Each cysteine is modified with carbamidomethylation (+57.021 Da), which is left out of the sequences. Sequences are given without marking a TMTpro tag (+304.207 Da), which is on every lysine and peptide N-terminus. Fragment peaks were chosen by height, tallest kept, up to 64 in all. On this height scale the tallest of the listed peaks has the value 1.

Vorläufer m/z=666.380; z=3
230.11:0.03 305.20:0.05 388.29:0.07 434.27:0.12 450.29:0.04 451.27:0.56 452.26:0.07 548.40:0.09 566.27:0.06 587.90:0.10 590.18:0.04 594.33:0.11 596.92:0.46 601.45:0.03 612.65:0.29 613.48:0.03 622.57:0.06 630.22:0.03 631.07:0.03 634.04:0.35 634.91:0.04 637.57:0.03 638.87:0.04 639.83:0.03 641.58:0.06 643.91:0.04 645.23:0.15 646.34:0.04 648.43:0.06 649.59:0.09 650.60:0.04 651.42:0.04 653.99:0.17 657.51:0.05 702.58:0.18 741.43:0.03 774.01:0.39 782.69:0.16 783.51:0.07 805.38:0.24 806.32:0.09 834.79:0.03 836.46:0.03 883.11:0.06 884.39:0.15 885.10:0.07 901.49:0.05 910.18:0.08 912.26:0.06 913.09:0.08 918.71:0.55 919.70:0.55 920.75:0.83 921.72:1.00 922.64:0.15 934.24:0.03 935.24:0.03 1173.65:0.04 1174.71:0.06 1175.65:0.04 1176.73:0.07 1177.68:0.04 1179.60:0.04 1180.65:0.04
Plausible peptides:
1. ECPNPKPDK, 0.99
Molecular formula: C69[13C]21H148N16[15N]6O25S
Theoretical neutral mass: 1996.1233 Da
Intensity explained: 33%
From protein: Semaphorin-7A (SEMA7A, O75326)
Observed mass: 1996.118 Da
Residues the ladder does not order: P5-D8
Peak identities: y(1) (451.27); y(5)++ (596.92); b(8)++ (774.01); b(4) (805.38); y(7)++ (702.58); y(6)++ (653.99); y(8)++ (782.69); b(5)-H2O (884.39); b(1) (434.27); b(2) (594.33); y(5)-H2O++ (587.90); b(4) 13C (806.32); y(4)++ or y(2)-H2O (548.40); y(1) 13C (452.26)

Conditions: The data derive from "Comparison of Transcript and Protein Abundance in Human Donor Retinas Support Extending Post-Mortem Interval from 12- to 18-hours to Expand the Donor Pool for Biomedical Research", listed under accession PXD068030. The analysed material came from Homo sapiens. Sample conditions: material: retina (macular punch inferior to fovea); mixed in multiplex: post-mortem interval 12 h and 18 h, 7 donors; fraction: high pH fraction 25% acetonitrile. The protein sample was treated with trypsin for digestion. Precursors were fragmented using CID; instrument: Orbitrap Eclipse. Fragment masses are of low resolution, good to about 0.5 m/z.